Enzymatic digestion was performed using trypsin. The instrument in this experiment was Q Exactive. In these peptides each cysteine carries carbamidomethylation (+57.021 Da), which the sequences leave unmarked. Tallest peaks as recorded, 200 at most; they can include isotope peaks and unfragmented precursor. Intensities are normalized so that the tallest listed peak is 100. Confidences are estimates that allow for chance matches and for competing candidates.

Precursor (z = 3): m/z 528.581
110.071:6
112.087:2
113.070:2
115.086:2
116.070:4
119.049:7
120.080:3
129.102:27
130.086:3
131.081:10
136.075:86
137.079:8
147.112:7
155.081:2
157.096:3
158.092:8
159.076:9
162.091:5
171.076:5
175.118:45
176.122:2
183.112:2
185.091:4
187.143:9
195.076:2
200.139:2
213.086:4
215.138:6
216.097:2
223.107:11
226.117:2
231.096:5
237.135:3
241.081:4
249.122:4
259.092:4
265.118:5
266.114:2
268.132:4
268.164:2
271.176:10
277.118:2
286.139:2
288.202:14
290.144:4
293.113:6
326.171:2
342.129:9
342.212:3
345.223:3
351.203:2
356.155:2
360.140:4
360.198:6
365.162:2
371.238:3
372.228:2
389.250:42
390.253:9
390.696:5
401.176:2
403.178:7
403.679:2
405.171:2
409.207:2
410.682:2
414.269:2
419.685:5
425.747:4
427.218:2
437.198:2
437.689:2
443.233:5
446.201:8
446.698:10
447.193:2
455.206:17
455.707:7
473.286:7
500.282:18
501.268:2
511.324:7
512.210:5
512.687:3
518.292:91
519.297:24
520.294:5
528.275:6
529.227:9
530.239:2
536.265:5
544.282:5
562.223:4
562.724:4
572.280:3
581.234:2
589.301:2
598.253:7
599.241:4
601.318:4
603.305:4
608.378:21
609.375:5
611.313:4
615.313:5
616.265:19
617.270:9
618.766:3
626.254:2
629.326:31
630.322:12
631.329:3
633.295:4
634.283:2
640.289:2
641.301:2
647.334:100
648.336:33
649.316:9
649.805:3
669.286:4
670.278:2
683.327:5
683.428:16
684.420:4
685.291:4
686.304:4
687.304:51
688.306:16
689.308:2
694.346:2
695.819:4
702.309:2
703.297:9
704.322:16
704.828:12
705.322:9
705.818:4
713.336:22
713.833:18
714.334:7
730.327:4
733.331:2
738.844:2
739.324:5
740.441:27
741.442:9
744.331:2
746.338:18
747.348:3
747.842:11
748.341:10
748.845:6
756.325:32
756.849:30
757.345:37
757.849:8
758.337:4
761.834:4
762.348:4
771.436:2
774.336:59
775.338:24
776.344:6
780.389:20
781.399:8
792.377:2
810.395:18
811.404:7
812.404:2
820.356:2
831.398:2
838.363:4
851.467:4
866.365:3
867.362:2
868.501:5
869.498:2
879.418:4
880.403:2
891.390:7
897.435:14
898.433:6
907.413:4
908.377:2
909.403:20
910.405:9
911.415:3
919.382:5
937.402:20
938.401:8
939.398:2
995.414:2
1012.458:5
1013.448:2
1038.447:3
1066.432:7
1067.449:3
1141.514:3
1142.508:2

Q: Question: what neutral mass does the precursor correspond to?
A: The m/z less the proton mass (1.00728), all multiplied by 3, is 1582.721 Da.

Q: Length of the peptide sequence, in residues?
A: A total of 13 residues.

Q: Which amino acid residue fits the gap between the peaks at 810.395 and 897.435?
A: For a gap of 87.040, the match is serine (S), with residue mass 87.032.

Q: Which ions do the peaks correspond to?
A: y1+ = 175.118 | y2+ = 288.202 | y3+ = 389.250 | y4+ = 518.292 | y5+ = 647.334 | y6+ = 810.395 | y7+ = 897.435 | y8+ = 1012.458 | y11++ = 713.336 | y12++ = 756.849 | b2+ = 159.076 | b4+ = 443.233 | b5+ = 572.280 | b6+ = 687.304 | b7+ = 774.336 | b8+ = 937.402 | b9+ = 1066.432 | y1-NH3+ = 158.092 | y2-NH3+ = 271.176 | y3-H2O+ = 371.238 | y3-NH3+ = 372.228 | y4-H2O+ = 500.282 | y4-NH3+ = 501.268 | y5-H2O+ = 629.326 | y7-H2O+ = 879.418 | y7-NH3+ = 880.403 | y11-H2O++ = 704.322 | y12-H2O++ = 747.842 | b6-NH3+ = 670.278 | b7-H2O+ = 756.325 | b8-H2O+ = 919.382 | a2+ = 131.081 | a5+ = 544.282 | a7+ = 746.338 | a8+ = 909.403 | a9+ = 1038.447 | int(TI-CO) = 187.143 | int(ET-H2O) = 213.086 | int(TI) = 215.138 | int(SQ) = 216.097 | int(ET) = 231.096 | int(EE-H2O) = 241.081 | int(EE) = 259.092 | int(YE-CO) = 265.118 | int(YE) = 293.113 | int(EET-H2O) = 342.129 | int(EET) = 360.140 | int(RED) = 401.176 | imm. R-NH3 = 112.087 | imm. Y = 136.075 | imm. Y M+1 = 137.079 | y1+ M+1 = 176.122 | y3+ M+1 = 390.253 | y4+ M+1 = 519.297 | y5+ M+1 = 648.336 | b6+ M+1 = 688.306 | b6+ M+2 = 689.308 | y11-H2O++ M+1 = 704.828 | y11++ M+1 = 713.833 | y11++ M+2 = 714.334 | a7+ M+1 = 747.348 | y12-H2O++ M+1 = 748.341 | y12-H2O++ M+2 = 748.845 | y12++ M+1 = 757.345 | y12++ M+2 = 757.849 | b7+ M+1 = 775.338 | b7+ M+2 = 776.344 | y6+ M+1 = 811.404 | y6+ M+2 = 812.404 | y7+ M+1 = 898.433 | a8+ M+1 = 910.405 | a8+ M+2 = 911.415 | b8+ M+1 = 938.401 | b8+ M+2 = 939.398

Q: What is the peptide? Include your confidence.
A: ASQREDSYEETIR
How sure: 99%